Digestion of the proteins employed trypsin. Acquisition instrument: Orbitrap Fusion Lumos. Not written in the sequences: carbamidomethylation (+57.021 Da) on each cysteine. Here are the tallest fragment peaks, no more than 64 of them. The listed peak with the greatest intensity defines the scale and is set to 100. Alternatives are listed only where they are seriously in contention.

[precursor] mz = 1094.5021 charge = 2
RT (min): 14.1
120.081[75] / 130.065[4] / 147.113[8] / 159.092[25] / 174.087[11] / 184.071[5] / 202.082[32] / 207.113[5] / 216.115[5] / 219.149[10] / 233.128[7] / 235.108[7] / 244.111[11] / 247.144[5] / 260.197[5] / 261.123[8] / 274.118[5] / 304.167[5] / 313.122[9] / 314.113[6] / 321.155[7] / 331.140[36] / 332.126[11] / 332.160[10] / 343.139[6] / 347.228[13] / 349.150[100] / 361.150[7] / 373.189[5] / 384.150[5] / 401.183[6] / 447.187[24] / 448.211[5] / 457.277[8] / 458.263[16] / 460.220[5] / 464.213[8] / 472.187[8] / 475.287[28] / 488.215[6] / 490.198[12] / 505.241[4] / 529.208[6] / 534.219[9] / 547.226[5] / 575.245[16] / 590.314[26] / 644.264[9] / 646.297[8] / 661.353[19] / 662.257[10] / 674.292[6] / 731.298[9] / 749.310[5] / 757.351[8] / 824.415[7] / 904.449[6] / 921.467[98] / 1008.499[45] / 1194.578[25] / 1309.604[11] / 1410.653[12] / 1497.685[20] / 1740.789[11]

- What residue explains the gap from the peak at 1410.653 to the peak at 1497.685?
  Spacing 87.032 -> serine (S), residue mass 87.032.

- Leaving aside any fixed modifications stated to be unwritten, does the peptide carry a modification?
  No, there is none to report.

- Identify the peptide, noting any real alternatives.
  NSFVGWSTDWSPYADQSIK (almost certain, 99%)

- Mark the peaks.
  147.113 (y1 +K), 260.197 (y2 +I), 347.228 (y3 +S), 475.287 (y4 +Q), 590.314 (y5 +D), 661.353 (y6 +A), 824.415 (y7 +Y), 921.467 (y8 +P), 1008.499 (y9 +S), 1194.578 (y10 +W), 1309.604 (y11 +D), 1410.653 (y12 +T), 1497.685 (y13 +S), 1740.789 (y15 +GW), 202.082 (b2 +NS), 349.150 (b3 +F), 505.241 (b5 +VG), 457.277 (y4-H2O), 458.263 (y4-NH3), 646.297 (y11-H2O++), 184.071 (b2-H2O), 331.140 (b3-H2O), 332.126 (b3-NH3), 488.215 (b5-NH3), 674.292 (b6-NH3), 174.087 (a2), 321.155 (a3), 207.113 (internal SF-CO), 219.149 (internal FV-CO), 233.128 (internal PY-CO), 235.108 (internal SF), 247.144 (internal FV), 261.123 (internal PY), 274.118 (internal WS), 304.167 (internal FVG), 332.160 (internal PYA), 447.187 (internal PYAD), 575.245 (internal PYADQ), 120.081 (F immonium), 159.092 (W immonium)

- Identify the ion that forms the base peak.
  The identity of the m/z 349.150 peak is b3: the first 3 residues (NSF), charge 1+.

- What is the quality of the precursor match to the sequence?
  Theory gives m/z 1094.5027; the error is then -0.6 ppm.

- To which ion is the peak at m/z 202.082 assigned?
  Peak at m/z 202.082, assigned b2: the first 2 residues (NS), charge 1+.

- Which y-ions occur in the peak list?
  y1, y2, y3, y4, y5, y6, y7, y8, y9, y10, y11, y12, y13 and y15.